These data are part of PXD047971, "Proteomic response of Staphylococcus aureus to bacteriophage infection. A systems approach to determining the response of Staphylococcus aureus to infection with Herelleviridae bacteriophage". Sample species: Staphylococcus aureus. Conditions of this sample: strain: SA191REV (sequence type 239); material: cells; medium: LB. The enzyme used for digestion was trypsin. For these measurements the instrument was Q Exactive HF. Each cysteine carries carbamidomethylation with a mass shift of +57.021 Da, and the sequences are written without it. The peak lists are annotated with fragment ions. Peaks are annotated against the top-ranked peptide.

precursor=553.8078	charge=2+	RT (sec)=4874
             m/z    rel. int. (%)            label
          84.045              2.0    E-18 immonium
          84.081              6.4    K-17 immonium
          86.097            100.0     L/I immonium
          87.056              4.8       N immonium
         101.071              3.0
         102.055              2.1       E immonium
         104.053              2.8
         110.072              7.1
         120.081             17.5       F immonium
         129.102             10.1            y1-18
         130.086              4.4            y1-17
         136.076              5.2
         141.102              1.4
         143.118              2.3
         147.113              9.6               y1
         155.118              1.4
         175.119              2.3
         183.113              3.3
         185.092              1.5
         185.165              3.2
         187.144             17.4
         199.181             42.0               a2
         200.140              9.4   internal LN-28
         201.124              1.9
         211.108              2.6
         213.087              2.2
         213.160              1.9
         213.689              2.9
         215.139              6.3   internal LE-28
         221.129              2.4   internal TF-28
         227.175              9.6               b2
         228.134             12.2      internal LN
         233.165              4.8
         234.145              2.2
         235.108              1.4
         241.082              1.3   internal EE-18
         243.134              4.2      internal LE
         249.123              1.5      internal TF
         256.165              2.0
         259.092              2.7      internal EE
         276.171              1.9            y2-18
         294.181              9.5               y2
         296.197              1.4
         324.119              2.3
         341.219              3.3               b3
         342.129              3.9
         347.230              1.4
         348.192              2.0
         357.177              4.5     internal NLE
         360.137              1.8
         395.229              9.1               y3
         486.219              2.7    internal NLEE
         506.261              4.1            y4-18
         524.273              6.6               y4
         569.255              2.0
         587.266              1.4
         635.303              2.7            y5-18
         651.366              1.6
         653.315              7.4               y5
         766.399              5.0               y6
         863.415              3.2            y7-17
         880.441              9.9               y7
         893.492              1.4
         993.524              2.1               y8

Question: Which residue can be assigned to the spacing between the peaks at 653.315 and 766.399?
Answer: The residue mass of leucine or isoleucine (L/I) is 113.084, which matches the gap of 113.084.

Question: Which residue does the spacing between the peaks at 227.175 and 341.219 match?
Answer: The separation is 114.044, consistent with asparagine (N) at residue mass 114.043.

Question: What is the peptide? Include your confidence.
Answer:
1. LLNLEETFK (99%)

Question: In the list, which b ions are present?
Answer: b2 and b3.

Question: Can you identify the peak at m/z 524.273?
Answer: Ion: y4. m/z: 524.273. Corresponds to the last 4 residues (ETFK), charge 1+.

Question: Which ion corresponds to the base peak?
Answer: The annotation at m/z 86.097 is L/I immonium, which stands for the immonium ion of leucine or isoleucine.

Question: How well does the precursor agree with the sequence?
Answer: theoretical_mz=553.8082; error=-0.8 ppm.